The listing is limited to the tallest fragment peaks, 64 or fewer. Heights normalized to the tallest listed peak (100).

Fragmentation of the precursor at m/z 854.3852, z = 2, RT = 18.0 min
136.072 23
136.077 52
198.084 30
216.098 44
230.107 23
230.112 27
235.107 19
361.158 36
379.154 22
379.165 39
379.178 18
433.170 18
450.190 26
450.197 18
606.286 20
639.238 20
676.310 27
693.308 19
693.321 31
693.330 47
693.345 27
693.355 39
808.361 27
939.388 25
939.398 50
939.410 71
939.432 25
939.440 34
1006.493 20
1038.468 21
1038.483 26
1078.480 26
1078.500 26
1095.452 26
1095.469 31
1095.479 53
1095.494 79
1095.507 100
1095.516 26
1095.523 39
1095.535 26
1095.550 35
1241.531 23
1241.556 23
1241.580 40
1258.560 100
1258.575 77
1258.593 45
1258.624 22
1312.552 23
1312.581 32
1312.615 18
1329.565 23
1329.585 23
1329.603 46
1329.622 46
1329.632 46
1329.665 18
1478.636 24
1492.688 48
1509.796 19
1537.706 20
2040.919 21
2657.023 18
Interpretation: NTYAYGVMDSGYRPN
Chance of being right: 99%
Also possible: n/a
Modified residues: none
Formula: C74H106N20O25S
Error: +11.7 ppm
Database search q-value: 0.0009
Taxon: Homo sapiens
Peak assignments: {"1258.56": "y11", "1095.49": "y10", "136.08": "imm Y", "939.40": "y8", "693.33": "y6", "216.10": "b2", "379.17": "b3", "361.16": "b3-H2O", "198.08": "b2-H2O", "808.36": "y7", "676.31": "y6-NH3", "230.11": "y2", "1078.48": "y10-NH3", "1478.64": "b13", "1312.55": "y12-NH3", "1329.59": "y12", "1241.53": "y11-NH3", "1038.47": "y9", "450.20": "b4", "433.17": "b4-NH3"}

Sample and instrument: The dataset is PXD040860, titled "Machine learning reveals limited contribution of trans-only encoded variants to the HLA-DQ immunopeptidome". The origin of the sample is Homo sapiens. Experimental condition: run type: fraction series; strain: IHW09063; material: HLA-homozygous B lymphoblastoid cells; medium: RPMI with 15% fetal bovine serum and sodium pyruvate; extract: HLA-DQ-bound peptides (SPVL3 antibody affinity eluate); fraction: RP-HPLC fraction 20. The workflow contained no protease digestion step. The measurements were made on TripleTOF 5600.